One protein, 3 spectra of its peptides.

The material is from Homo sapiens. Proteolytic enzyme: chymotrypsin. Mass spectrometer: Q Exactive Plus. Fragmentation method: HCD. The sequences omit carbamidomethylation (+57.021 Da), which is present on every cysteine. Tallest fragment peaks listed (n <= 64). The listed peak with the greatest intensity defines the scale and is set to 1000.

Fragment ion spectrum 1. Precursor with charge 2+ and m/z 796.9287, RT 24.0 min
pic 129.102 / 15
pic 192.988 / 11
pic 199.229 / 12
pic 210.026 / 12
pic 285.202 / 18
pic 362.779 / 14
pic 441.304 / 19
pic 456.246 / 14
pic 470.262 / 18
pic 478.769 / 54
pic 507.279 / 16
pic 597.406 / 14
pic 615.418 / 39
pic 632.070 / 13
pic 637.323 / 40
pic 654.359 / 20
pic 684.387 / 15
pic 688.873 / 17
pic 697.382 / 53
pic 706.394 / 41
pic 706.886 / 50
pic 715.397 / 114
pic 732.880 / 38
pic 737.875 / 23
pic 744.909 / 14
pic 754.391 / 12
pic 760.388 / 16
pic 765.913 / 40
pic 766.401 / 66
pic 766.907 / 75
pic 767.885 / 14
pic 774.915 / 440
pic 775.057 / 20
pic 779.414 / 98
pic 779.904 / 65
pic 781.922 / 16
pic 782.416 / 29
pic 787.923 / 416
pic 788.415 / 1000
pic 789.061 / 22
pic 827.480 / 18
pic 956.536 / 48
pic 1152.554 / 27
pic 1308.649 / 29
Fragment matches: 637.323 y6; 1152.554 y10; 1308.649 y11; 732.880 y12 2+; 285.202 b2; 441.304 b3; 597.406 b4; 827.480 b6; 956.536 b7; 478.769 b7 2+; 507.279 b8 2+; 706.394 b12 2+; 470.262 b7-NH3 2+; 654.359 b11-NH3 2+; 697.382 b12-H2O 2+; 787.923 prec-H2O 2+; 788.415 prec-NH3 2+
Top candidate: KRRRTEEGPTLSY
P(correct): 0.99
Other possibilities: none

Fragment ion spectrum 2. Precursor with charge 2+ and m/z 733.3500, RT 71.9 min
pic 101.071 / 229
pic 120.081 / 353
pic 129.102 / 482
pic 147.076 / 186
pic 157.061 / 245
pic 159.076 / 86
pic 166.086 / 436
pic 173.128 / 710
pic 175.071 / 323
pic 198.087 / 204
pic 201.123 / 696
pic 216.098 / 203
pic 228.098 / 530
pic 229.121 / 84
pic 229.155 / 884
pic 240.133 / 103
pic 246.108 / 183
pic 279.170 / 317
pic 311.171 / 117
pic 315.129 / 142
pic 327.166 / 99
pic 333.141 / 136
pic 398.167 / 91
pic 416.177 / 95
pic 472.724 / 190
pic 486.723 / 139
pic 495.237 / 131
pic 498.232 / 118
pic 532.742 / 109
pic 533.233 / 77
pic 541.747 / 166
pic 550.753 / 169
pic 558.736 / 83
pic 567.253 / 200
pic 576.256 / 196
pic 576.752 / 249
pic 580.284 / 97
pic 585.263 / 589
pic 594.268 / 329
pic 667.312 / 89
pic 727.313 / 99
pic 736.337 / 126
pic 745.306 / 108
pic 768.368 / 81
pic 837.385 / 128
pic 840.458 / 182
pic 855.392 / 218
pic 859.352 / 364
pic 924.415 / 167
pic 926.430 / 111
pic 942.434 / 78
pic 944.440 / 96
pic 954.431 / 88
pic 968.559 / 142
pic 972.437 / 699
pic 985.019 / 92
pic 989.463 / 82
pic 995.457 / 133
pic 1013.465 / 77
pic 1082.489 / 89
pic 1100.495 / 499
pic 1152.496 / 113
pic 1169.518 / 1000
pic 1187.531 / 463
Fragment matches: 166.086 y1; 279.170 y2; 175.071 b2; 246.108 b3; 333.141 b4; 745.306 b8; 859.352 b9; 972.437 b10; 486.723 b10 2+; 1100.495 b11; 550.753 b11 2+; 1187.531 b12; 594.268 b12 2+; 157.061 b2-H2O; 228.098 b3-H2O; 315.129 b4-H2O; 416.177 b5-H2O; 954.431 b10-H2O; 1082.489 b11-H2O; 541.747 b11-H2O 2+; 1169.518 b12-H2O; 585.263 b12-H2O 2+; 147.076 a2; 944.440 a10; 159.076 SA internal; 173.128 SI-CO internal; 198.087 QS-H2O internal; 201.123 SI internal; 216.098 QS internal; 101.071 Q immonium; 120.081 F immonium
Top candidate: SSASTSSHNLQSIF
P(correct): 0.99
Other possibilities: none

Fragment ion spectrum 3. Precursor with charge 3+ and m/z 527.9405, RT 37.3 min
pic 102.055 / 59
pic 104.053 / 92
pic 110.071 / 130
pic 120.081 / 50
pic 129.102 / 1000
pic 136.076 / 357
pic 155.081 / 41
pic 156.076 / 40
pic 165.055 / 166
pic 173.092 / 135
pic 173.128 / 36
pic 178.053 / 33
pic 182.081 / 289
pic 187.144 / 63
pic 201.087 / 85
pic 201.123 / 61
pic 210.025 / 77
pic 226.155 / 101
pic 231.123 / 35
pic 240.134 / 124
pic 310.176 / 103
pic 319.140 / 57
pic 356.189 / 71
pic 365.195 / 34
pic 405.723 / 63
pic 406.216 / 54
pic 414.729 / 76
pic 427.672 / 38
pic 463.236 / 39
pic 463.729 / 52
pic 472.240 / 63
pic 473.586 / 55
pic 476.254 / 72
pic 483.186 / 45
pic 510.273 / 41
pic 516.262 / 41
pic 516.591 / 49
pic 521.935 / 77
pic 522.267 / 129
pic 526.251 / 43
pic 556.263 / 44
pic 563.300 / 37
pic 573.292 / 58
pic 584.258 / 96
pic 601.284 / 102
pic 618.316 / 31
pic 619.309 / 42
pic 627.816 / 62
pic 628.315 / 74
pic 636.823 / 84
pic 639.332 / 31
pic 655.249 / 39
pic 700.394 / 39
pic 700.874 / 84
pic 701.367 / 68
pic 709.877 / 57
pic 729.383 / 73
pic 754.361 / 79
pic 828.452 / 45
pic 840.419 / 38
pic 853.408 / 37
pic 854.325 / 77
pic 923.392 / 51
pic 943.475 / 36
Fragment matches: 182.081 y1; 310.176 y2; 526.251 y4; 639.332 y5; 754.361 y6; 601.284 b5; 729.383 b6; 365.195 b6 2+; 828.452 b7; 414.729 b7 2+; 943.475 b8; 472.240 b8 2+; 636.823 b11 2+; 700.874 b12 2+; 584.258 b5-NH3; 356.189 b6-H2O 2+; 405.723 b7-H2O 2+; 406.216 b7-NH3 2+; 463.236 b8-H2O 2+; 463.729 b8-NH3 2+; 563.300 b10-H2O 2+; 627.816 b11-H2O 2+; 628.315 b11-NH3 2+; 573.292 a5; 521.935 prec-H2O 3+; 522.267 prec-NH3 3+; 173.128 LS-CO internal; 201.123 LS internal; 102.055 E immonium; 136.076 Y immonium
Top candidate: QGRCVKVDLSEKY
P(correct): 0.99
Other possibilities: none

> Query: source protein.
Matrin-3 (MATR3, P43243).

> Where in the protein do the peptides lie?
SSASTSSHNLQSIF (74-87), KRRRTEEGPTLSY (146-158), QGRCVKVDLSEKY (560-572).

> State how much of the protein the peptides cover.
The protein has 847 residues and they cover 40 of them (5%).